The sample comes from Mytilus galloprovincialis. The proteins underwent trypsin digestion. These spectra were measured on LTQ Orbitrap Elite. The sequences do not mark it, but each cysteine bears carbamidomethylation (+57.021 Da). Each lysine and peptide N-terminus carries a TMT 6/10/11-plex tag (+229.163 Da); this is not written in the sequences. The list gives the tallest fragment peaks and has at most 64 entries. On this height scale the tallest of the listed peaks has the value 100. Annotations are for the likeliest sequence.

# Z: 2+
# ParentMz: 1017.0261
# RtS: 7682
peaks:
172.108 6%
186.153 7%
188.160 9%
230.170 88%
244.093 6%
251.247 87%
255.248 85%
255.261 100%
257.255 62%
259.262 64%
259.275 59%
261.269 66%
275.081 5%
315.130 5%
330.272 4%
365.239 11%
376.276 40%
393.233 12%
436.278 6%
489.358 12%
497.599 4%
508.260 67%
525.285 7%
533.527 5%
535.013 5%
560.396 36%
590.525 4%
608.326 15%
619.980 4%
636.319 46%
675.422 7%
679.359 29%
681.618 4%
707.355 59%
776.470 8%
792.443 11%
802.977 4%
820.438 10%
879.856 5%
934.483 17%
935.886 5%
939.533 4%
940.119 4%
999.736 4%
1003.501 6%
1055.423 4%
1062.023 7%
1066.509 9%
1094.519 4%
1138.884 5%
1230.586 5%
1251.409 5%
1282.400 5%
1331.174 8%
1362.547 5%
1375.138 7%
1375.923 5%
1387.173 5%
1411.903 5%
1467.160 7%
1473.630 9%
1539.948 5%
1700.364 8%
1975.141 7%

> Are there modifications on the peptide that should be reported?
No.

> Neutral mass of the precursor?
First m/z − 1.00728, then × 2: 2032.038 Da.

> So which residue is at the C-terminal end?
K, lysine.

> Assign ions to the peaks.
  230.170 intact tag
  315.130 int DQA
  365.239 a1
  376.276 y1
  393.233 b1
  489.358 y2
  508.260 b2
  560.396 y3
  608.326 a3
  636.319 b3
  675.422 y4
  679.359 a4
  707.355 b4
  776.470 y5
  792.443 a5
  820.438 b5
  934.483 b6
  939.533 y6
  1094.519 b7

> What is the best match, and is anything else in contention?
YDQAINCYTDAIK
How sure: secure

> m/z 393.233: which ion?
It is b1 at m/z 393.233: the first residue (Y), charge 1+.

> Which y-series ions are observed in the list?
y1, y2, y3, y4, y5 and y6.

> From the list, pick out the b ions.
b1, b2, b3, b4, b5, b6 and b7.